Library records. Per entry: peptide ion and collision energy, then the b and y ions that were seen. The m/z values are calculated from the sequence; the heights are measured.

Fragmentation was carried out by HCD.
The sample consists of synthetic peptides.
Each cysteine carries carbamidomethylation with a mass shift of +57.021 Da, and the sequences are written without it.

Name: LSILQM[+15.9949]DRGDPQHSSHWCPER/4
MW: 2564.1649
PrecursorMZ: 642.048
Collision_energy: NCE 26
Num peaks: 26
175.12 41 y1+
201.12 237 b2+
314.21 41 b3+
374.17 10 y5++
401.21 31 y3+
427.29 10 b4+
474.21 82 y11+++
529.73 21 y8++
561.24 41 y4+
573.28 31 b10++
598.26 62 y9++
621.94 21 y15+++
662.29 21 y10++
670.95 72 y16+++
685.84 10 b12++
710.81 453 y11++
713.63 556 y17+++
747.32 41 y5+
751.33 834 y18+++
789.02 834 y19+++
818.03 999 y20+++
874.89 10 y14++
884.38 21 y6+
971.42 21 y7+
1058.45 41 y8+
1145.56 21 b10+

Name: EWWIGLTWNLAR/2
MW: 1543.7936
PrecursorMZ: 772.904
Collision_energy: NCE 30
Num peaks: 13
175.12 50 y1+
246.16 30 y2+
316.13 270 b2+
359.24 10 y3+
473.28 60 y4+
502.21 110 b3+
659.36 120 y5+
672.31 10 b5+
760.41 240 y6+
873.49 140 y7+
930.52 999 y8+
1043.60 370 y9+
1229.68 220 y10+

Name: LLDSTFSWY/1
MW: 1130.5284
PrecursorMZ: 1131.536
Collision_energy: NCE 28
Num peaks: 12
227.18 360 b2+
342.20 999 b3+
368.16 779 y2+
429.23 470 b4+
455.19 230 y3+
530.28 549 b5+
602.26 290 y4+
677.35 549 b6+
703.31 90 y5+
764.38 619 b7+
950.46 260 b8+
1018.45 30 y8+

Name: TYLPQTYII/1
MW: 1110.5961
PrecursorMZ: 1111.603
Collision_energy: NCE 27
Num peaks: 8
265.12 210 b2+
378.20 140 b3+
603.31 729 b5+
704.36 150 b6+
734.41 999 y6+
847.49 180 y7+
867.42 300 b7+
980.51 80 b8+

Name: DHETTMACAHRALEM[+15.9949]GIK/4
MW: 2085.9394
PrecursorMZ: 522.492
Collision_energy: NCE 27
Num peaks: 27
147.11 110 y1+
253.09 310 b2+
260.20 20 y2+
381.21 30 y10+++
382.14 80 b3+
393.66 70 b7++
434.55 160 y11+++
458.23 220 y12+++
467.26 50 y8++
483.18 100 b4+
501.91 110 y13+++
535.60 20 y14+++
535.79 240 y9++
541.90 20 b14+++
569.28 100 y15+++
571.31 480 y10++
584.23 390 b5+
590.92 20 b15+++
593.30 20 y5+
609.92 100 b16+++
612.29 120 y16+++
651.33 919 y11++
686.84 999 y12++
715.27 240 b6+
752.37 220 y13++
786.31 140 b7+
802.89 60 y14++

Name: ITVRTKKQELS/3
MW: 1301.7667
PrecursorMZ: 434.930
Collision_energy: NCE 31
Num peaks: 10
106.05 190 y1+
215.14 80 b2+
219.13 40 y2+
478.31 80 b8++
495.29 20 y8++
542.83 759 b9++
544.82 250 y9++
595.35 999 y10++
599.37 140 b10++
699.45 10 b6+